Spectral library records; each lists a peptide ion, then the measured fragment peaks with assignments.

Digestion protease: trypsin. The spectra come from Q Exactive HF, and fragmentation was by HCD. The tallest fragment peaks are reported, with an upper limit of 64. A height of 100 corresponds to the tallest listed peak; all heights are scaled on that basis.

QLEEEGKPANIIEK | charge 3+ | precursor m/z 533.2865
101.072 15 a1
102.055 37 imm E
110.071 7
120.081 12
129.066 7
129.102 100 y1-H2O
130.087 16 y1-NH3
136.076 20
141.066 5
141.103 4
143.118 14
147.113 26 y1
169.097 8
171.112 8
173.092 4
175.119 6
186.124 27
195.076 5
196.144 15
197.129 54
201.123 10
213.086 5
214.155 18 a2
215.138 5
224.139 13 b2-H2O
225.123 14 b2-NH3
228.134 5
229.118 4
231.097 5
239.095 7
240.135 5
241.082 15
242.150 5 b2
258.145 13 y2-H2O
259.092 13
276.155 14 y2
283.140 12 internal-PAN
288.203 11
297.155 4
299.170 4 internal-ANI
353.181 4 b3-H2O
354.166 6 b3-NH3
368.230 10
389.241 9 y3
392.732 21 y7 2+
396.223 16 internal-PANI
482.223 7 b4-H2O
485.292 5 y9 2+
527.283 9 parent-H2O 3+
540.806 6 y10-H2O 2+
549.811 5 y10 2+
611.262 7 b5-H2O
616.364 5 y5
660.838 5
668.285 6 b6-H2O
669.846 4 y12-H2O 2+
678.851 4 y12 2+
687.399 6 y6
784.456 41 y7
796.381 7 b7-H2O
836.422 7
837.415 4
878.327 4
966.392 3
Match probability: 99%

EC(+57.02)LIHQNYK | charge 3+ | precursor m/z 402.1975
102.055 19 a1
110.072 53 imm H
114.092 10
116.017 10
129.066 100
129.102 53 y1-H2O
130.086 26 y1-NH3
131.082 13
133.043 12 imm C(cam)
136.076 45 imm Y
141.066 18
147.113 41 y1
157.134 32
158.093 12
159.077 11
166.061 12
169.061 21
175.119 21
185.129 8
186.087 56
186.124 7
187.144 12
199.180 29
200.139 14
204.134 19
215.139 11
227.048 7
227.085 23
228.135 9
244.074 30
246.127 20
251.151 14
254.149 22
266.125 14
272.070 31 b2-H2O
274.121 7
291.166 42
310.176 8 y2
327.654 8
335.150 9
340.168 10
345.172 87 y5 2+
355.197 6
380.169 8 internal-HQN
383.192 9
392.701 8
393.202 8 y6-NH3 2+
404.251 32
424.216 11 y3
458.258 7 y7 2+
458.758 7 y7 2+ 13C
463.242 14
497.323 10
505.298 42
534.268 10 y4-H2O
535.252 16 y4-NH3
544.812 8
545.313 11
547.340 11
552.276 18 y4
576.330 7
617.328 9
618.391 22
689.334 33 y5
Match probability: 99%

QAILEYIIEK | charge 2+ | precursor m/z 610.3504
101.071 30 a1
102.055 12 imm E
110.061 7
127.087 11
129.066 7
129.103 49 y1-H2O
130.087 38 y1-NH3
136.076 27 imm Y
147.113 78 y1
154.098 52
155.082 76
157.134 9 internal-AI-CO
172.108 100 a2
182.093 99 b2-H2O
183.077 28 b2-NH3
185.129 6 internal-AI
185.165 6
199.181 33 internal-IL-CO
200.103 89 b2
215.139 27 internal-LE-CO
227.175 28 internal-IL
240.134 21
243.134 63 internal-LE
249.160 18 internal-YI-CO
250.156 6
258.145 73 y2-H2O
265.118 9 internal-EY-CO
268.165 27
276.155 78 y2
277.155 26 internal-YI
293.114 29 internal-EY
295.177 36 b3-H2O
296.160 37 b3-NH3
313.187 53 b3
355.069 12
356.219 22 internal-ILE
381.249 13
388.188 8 internal-LEY-H2O
389.240 85 y3
406.197 74 internal-LEY
408.263 11 b4-H2O
409.245 19 b4-NH3
427.255 5 internal-AILE
491.284 20
502.324 29 y4
519.282 56 internal-ILEY
537.303 31 b5-H2O
538.291 18 b5-NH3
590.313 6
601.345 85 parent-H2O 2+
604.366 6
632.366 19
648.325 7
665.387 83 y5
672.372 8
700.366 63 b6-H2O
776.421 14 y6-H2O
794.430 87 y6
813.450 46 b7-H2O
907.514 95 y7
926.531 17 b8-H2O
1020.597 43 y8
1055.575 7 b9-H2O
1091.630 11 y9
Match probability: 99%

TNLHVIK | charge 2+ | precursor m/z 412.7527
101.071 3
102.055 4
110.072 100 imm H
111.044 2
112.087 2
116.071 2
120.081 8
129.066 9
129.102 20 y1-H2O
130.086 14 y1-NH3
136.076 12
138.066 9
141.055 3
143.082 5
143.118 3
147.044 2
147.113 18 y1
155.070 21
156.076 2
157.134 5
158.092 4
164.118 12
171.077 4
173.081 10
173.129 3
175.119 20
185.164 4
186.087 3
188.103 2 a2
192.113 3
199.071 3 b2-NH3
200.139 3
203.102 5
209.140 59
216.098 14 b2
237.135 26
251.151 6
254.150 2
260.197 5 y2
271.176 6
285.155 3
299.171 4
299.207 7
347.183 6
350.219 11 internal-LHV
359.267 5 y3
365.194 4
394.194 6
394.239 2
438.247 3 a4
458.308 7
464.261 2 internal-NLHV
466.240 7 b4
486.072 3
496.326 5 y4
505.297 2
565.309 3 b5
568.354 3
569.345 6
586.368 27
609.408 5 y5
685.435 21
723.455 4 y6
734.415 4
Match probability: 99%